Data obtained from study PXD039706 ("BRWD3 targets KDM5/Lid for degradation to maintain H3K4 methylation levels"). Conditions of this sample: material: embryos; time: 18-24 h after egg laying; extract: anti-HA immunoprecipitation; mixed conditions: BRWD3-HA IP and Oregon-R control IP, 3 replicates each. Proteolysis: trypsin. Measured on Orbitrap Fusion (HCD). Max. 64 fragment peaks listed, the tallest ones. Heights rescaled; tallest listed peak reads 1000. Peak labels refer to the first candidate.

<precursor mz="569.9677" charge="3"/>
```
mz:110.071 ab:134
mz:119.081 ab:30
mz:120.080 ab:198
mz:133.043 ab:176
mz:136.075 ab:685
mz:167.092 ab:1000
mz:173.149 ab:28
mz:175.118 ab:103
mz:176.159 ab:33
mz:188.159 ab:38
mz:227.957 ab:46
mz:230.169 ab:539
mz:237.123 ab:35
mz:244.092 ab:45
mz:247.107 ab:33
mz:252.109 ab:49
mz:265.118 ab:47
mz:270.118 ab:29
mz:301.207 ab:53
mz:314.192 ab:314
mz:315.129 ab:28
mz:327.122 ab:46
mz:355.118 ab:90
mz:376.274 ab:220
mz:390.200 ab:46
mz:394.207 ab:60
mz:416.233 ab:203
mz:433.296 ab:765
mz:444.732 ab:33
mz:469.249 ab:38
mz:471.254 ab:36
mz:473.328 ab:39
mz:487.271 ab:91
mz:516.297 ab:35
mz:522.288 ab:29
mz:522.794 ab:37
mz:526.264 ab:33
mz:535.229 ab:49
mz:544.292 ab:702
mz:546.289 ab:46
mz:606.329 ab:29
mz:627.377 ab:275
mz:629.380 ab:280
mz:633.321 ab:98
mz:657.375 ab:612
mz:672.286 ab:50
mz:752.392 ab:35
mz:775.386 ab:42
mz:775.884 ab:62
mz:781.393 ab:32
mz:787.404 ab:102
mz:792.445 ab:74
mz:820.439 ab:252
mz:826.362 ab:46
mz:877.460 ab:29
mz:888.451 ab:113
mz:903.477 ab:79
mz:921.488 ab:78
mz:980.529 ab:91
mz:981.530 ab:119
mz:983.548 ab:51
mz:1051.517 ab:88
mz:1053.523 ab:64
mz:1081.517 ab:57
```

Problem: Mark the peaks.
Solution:
* 376.274 = y1 +K(tmt)
* 433.296 = y2 +G
* 627.377 = y3 +H(cam)
* 314.192 = y3++
* 787.404 = y4 +C(cam)
* 394.207 = y4++
* 888.451 = y5 +T
* 444.732 = y5++
* 1051.517 = y6 +Y
* 526.264 = y6++
* 301.207 = b1 +(tmt)-A
* 416.233 = b2 +D
* 487.271 = b3 +A
* 544.292 = b4 +G
* 657.375 = b5 +I
* 820.439 = b6 +Y
* 921.488 = b7 +T
* 1081.517 = b8 +C(cam)
* 903.477 = b7-H2O
* 516.297 = a4
* 629.380 = a5
* 792.445 = a6
* 1053.523 = a8
* 237.123 = int(YT-CO)
* 244.092 = int(DAG)
* 247.107 = int(YT-H2O)
* 252.109 = int(H(cam)G)
* 265.118 = int(YT)
* 327.122 = int(C(cam)H(cam)-CO)
* 355.118 = int(C(cam)H(cam))
* 110.071 = imm H
* 133.043 = imm C(cam)
* 136.075 = imm Y
* 230.169 = whole tag

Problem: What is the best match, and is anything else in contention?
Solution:
#1 (tmt)-ADAGIYTC(cam)H(cam)GK(tmt)	high, 90%

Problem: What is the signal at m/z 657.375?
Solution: The ion at m/z 657.375 is b5, corresponding to the first 5 residues (ADAGI), charge 1+.

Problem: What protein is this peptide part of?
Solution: Terribly reduced optic lobes, isoform BD (trol, A0ACD4DAU3), residues 3229 to 3239.